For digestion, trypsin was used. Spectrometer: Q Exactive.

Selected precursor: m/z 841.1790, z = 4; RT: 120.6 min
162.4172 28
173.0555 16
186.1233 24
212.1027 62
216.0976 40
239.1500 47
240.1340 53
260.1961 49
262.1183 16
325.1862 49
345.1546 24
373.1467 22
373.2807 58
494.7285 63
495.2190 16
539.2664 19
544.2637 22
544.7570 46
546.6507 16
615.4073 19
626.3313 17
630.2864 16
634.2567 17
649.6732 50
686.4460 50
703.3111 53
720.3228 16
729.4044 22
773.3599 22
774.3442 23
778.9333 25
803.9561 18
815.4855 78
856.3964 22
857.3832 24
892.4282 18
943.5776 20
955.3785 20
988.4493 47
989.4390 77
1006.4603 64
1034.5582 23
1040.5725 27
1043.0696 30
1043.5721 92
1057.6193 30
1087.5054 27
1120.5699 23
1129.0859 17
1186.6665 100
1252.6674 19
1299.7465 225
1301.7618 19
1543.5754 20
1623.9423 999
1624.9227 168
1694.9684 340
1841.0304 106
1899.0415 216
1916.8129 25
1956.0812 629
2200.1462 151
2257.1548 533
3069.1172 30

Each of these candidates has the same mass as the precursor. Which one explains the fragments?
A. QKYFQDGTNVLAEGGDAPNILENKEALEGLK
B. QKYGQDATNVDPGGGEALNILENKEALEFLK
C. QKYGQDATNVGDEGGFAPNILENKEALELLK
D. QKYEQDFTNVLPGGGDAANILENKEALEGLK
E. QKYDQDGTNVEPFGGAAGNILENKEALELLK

Selected: C, QKYGQDATNVGDEGGFAPNILENKEALELLK.

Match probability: 99%
Explained peaks:
  1623.94 y14
  1956.08 y18
  2257.15 y21
  1694.97 y15
  1299.75 y11
  1899.04 y17
  2200.15 y20
  1186.67 y10
  815.49 y7
  989.44 b9-NH3
  1006.46 b9
  494.73 b9-H2O++
  212.10 internal PN
  373.28 y3
  703.31 b6-NH3
  240.13 b2-NH3
  686.45 y6
  260.20 y2
  325.19 internal PNI
  239.15 b2-H2O
  988.45 b9-H2O
  544.76 b10-NH3++
  216.10 internal TN
  1043.07 y19++
  1057.62 y9
  1087.51 b10-H2O
  1120.57 y21-NH3++
  774.34 b7-NH3
  1034.56 y19-NH3++
  773.36 b7-H2O
  544.26 b10-H2O++
  943.58 y8
  615.41 y5
  803.96 y14-NH3++
  892.43 b8
  1129.09 y21++
  262.12 internal GGF
  173.06 internal GD
  495.22 b9-NH3++
  630.29 b12-H2O++
  720.32 b6